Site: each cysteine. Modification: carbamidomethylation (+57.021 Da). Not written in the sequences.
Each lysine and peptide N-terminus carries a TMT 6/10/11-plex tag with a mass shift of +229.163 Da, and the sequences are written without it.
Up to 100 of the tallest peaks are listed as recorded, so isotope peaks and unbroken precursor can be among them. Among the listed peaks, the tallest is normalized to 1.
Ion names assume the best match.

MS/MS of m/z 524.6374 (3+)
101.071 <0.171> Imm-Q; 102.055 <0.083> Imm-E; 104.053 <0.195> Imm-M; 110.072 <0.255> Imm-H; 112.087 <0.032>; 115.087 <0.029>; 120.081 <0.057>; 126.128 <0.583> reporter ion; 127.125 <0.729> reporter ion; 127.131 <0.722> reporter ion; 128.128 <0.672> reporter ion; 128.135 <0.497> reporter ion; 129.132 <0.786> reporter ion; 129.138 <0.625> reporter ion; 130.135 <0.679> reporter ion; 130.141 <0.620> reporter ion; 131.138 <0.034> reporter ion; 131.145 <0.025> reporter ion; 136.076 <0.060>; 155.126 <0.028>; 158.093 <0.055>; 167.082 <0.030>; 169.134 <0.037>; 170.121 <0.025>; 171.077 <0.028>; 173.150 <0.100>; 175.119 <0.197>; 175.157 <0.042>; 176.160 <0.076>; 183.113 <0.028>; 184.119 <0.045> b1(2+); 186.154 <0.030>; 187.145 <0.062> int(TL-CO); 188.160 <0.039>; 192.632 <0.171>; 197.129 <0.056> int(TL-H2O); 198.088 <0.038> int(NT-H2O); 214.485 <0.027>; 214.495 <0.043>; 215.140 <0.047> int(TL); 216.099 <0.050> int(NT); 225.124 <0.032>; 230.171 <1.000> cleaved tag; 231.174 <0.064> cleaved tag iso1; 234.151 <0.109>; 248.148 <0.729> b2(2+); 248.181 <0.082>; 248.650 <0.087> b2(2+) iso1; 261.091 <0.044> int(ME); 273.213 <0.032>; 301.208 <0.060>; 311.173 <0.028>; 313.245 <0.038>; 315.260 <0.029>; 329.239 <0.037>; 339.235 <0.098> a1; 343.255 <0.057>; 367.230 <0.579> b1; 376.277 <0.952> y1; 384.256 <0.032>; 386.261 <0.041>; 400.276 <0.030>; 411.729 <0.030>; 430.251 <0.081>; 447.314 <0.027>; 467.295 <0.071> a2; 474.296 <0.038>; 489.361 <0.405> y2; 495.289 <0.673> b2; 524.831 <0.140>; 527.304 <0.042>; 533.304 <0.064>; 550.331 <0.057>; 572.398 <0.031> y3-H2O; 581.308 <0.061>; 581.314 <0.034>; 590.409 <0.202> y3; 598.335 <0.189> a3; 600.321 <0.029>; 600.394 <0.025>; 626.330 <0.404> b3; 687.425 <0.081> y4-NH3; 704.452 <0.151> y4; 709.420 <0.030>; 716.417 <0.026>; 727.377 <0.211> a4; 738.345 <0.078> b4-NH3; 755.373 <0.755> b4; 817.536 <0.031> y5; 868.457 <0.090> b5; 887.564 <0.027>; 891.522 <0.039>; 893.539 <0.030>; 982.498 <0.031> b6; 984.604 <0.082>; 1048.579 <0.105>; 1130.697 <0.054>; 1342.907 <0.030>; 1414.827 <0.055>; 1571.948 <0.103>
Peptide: HQMELNTLK
Match confidence: secure, 99%
Theoretical neutral mass: 1570.8907 Da
Bonds covered: 8 of 8
Protein: Centrosomal protein of 131 kDa (CEP131, Q9UPN4)
Residues: 851-859
Order not fixed by the main ion series: none

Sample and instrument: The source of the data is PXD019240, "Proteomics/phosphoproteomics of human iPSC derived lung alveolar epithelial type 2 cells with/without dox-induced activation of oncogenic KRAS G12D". Biological source: Homo sapiens. Experimental condition: strain: iPSC line with NKX2-1 GFP and SFTPC tdTomato reporters; material: iPSC-derived alveolar epithelial type 2 cells; genotype: doxycycline-inducible KRAS G12D in AAVS1; extract: whole proteome; tmt mix: doxycycline vs vehicle. The enzyme used for digestion was trypsin. Spectra were acquired on Q Exactive HF-X. The peak lists were processed by MaxQuant, which moves fragments of known charge to their 1+ m/z.